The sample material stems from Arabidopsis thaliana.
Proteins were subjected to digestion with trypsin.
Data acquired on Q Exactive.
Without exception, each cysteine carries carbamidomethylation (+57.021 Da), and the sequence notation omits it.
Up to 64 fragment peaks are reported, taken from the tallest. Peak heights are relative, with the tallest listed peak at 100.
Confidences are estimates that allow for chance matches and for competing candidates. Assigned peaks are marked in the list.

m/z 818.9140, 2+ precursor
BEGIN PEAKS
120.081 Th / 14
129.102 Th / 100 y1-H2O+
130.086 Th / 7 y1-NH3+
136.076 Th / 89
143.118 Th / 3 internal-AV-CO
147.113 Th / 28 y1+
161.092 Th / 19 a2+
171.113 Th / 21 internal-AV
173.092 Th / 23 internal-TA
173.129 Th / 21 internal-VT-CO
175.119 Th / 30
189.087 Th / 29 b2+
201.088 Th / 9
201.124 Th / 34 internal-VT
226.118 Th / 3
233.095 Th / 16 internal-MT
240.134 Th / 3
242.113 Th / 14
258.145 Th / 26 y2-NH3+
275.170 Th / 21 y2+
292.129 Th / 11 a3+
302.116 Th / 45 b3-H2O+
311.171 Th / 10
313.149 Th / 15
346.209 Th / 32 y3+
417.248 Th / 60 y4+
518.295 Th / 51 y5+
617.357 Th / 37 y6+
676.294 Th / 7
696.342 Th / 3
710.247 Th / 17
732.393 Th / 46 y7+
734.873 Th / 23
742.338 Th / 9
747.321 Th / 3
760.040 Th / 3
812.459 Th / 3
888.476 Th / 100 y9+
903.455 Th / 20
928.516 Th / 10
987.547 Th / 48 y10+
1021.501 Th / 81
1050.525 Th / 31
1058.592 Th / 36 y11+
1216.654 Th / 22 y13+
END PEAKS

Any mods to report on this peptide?
The answer is no.

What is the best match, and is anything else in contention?
TSMTGTAVGVDVTAAQK
Assignment confidence: 99%
Runners-up: nothing close

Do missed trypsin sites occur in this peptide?
The peptide contains none.